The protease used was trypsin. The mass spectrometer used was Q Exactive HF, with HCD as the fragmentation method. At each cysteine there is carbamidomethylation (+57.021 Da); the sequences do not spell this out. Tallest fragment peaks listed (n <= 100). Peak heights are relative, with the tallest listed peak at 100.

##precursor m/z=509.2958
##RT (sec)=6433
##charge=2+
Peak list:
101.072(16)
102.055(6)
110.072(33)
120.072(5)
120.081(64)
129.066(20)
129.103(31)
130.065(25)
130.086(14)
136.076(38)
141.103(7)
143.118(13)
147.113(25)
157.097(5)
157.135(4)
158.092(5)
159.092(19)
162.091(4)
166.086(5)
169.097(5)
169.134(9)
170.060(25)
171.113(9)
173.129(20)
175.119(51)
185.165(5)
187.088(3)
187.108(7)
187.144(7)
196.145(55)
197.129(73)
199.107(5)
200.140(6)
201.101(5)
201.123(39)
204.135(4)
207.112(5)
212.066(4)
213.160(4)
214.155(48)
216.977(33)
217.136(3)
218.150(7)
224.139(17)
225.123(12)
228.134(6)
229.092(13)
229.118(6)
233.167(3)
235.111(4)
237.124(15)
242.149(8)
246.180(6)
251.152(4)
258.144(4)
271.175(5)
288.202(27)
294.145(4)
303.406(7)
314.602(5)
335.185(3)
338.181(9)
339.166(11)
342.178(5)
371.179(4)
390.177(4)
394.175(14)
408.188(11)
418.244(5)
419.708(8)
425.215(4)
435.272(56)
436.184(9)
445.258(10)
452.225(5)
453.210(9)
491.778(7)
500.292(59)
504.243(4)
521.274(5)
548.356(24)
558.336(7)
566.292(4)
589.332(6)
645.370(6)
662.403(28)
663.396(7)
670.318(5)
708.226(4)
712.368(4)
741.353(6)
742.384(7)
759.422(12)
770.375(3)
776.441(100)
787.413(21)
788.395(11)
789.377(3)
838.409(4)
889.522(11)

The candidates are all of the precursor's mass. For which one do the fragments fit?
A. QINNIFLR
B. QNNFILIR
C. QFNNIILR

(A)
In terms of matched b and y ions, the counts are 8 for A, 4 for B and 5 for C.

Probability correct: 99%
Fragment assignments: 175.119 -> y1 | 288.202 -> y2 | 435.272 -> y3 | 548.356 -> y4 | 662.403 -> y5 | 776.441 -> y6 | 889.522 -> y7 | 242.149 -> b2 | 158.092 -> y1-NH3 | 271.175 -> y2-NH3 | 418.244 -> y3-NH3 | 645.370 -> y5-NH3 | 759.422 -> y6-NH3 | 224.139 -> b2-H2O | 225.123 -> b2-NH3 | 338.181 -> b3-H2O | 339.166 -> b3-NH3 | 452.225 -> b4-H2O | 453.210 -> b4-NH3 | 566.292 -> b5-NH3 | 712.368 -> b6-H2O | 101.072 -> a1 | 214.155 -> a2 | 500.292 -> precursor-H2O^2 | 200.140 -> IN-CO internal | 228.134 -> IN internal | 229.092 -> NN internal | 342.178 -> INN internal | 120.081 -> immonium F